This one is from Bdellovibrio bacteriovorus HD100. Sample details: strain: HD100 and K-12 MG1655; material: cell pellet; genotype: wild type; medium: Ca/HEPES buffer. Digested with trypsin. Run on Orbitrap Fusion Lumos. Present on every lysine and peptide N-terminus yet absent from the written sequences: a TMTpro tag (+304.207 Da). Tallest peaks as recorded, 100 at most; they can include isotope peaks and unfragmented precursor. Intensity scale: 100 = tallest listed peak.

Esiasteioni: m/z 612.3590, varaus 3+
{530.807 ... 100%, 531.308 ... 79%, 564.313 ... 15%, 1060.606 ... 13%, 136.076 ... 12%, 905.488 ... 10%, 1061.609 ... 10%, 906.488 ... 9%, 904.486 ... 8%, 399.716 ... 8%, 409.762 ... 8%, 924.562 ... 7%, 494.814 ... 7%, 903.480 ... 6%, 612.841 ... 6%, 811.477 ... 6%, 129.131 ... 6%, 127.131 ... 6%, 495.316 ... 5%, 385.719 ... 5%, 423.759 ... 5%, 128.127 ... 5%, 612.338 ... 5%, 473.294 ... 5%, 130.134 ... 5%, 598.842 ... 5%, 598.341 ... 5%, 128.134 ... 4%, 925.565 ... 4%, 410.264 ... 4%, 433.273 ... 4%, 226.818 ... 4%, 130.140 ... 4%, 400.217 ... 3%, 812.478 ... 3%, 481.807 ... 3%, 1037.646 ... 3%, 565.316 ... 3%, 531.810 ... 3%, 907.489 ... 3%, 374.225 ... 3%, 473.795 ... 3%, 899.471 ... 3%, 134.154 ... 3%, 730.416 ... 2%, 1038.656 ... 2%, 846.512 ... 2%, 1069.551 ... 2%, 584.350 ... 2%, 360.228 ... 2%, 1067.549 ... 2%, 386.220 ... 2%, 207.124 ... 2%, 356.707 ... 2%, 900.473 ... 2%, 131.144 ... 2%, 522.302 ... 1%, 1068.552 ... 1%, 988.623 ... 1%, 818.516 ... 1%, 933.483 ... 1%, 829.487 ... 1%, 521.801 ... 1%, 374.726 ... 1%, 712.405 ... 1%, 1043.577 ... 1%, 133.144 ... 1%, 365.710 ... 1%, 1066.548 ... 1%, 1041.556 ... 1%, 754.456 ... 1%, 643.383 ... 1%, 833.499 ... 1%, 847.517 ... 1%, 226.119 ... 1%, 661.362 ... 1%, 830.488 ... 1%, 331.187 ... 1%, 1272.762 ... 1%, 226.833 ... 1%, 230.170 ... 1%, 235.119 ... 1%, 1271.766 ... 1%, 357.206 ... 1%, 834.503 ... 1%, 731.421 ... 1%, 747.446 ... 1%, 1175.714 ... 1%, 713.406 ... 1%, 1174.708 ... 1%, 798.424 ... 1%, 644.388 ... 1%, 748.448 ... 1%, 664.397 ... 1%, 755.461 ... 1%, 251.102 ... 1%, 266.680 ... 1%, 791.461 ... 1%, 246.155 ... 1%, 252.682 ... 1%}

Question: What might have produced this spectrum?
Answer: GAMPHLLGGLPQIAR
Assignment confidence: 99%
Not ruled out: nothing close

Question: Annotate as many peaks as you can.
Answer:
y2: 246.155
y5: 584.350
y7: 754.456
y8: 811.477
y9: 924.562
y10: 1037.646
y11: 1174.708
y12: 1271.766
b2: 433.273
b3: 564.313
b4: 661.362
b5: 798.424
b5++: 399.716
reporter: 127.131
reporter: 128.127
reporter: 128.134
reporter: 129.131
reporter: 130.134
reporter: 130.140
reporter: 131.144
reporter: 133.144
reporter: 134.154
b5++ isotope: 400.217
b3 isotope: 565.316
y7 isotope: 755.461
y8 isotope: 812.478
y9 isotope: 925.565
y10 isotope: 1038.656
y11 isotope: 1175.714
y12 isotope: 1272.762

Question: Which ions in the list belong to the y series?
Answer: y2, y5, y7, y8, y9, y10, y11 and y12.